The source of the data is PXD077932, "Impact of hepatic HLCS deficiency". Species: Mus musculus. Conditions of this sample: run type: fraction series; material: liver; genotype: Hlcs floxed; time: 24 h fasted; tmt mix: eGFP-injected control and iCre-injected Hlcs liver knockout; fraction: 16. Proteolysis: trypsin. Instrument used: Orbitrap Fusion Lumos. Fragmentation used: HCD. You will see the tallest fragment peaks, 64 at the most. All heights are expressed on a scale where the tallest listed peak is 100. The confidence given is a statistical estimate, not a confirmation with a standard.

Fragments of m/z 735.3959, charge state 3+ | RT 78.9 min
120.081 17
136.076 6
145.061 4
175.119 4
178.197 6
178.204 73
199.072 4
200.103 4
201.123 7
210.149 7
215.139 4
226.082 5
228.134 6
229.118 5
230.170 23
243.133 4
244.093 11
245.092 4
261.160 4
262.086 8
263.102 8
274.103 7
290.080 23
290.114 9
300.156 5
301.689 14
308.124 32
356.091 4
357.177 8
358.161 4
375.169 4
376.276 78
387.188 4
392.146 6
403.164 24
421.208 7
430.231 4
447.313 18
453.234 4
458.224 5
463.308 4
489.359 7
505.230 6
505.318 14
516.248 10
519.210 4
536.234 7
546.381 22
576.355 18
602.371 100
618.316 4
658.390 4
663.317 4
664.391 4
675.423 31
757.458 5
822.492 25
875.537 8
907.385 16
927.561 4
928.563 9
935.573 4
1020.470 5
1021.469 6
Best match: C[Carbamidomethyl]EILFEDLLLNEIPEK[TMT6plex], near certain, 99%
Mods: carbamidomethylation on C1 and a TMT 6/10/11-plex tag on K16; Mass error: +0.4 ppm; Explained intensity: 46%; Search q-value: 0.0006; Protein: Protein odr-4 homolog (Odr4, Q4PJX1); Protein positions: 316-331; Protein's organism: Mus musculus; Order not shown by the fragments: C1-E2, E6-D7, L9-I13
Ions assigned:
* 120.081 = imm F
* 230.170 = tag ion
* 262.086 = a2
* 290.080 = b2
* 301.689 = y3²⁺
* 357.177 = int(LNE)
* 358.161 = int(EDL)
* 375.169 = a3
* 376.276 = y1
* 392.146 = int(FED)
* 403.164 = b3
* 505.230 = int(LFED)
* 505.318 = y2
* 516.248 = b4
* 602.371 = y3
* 663.317 = b5
* 907.385 = b7
* 1020.470 = b8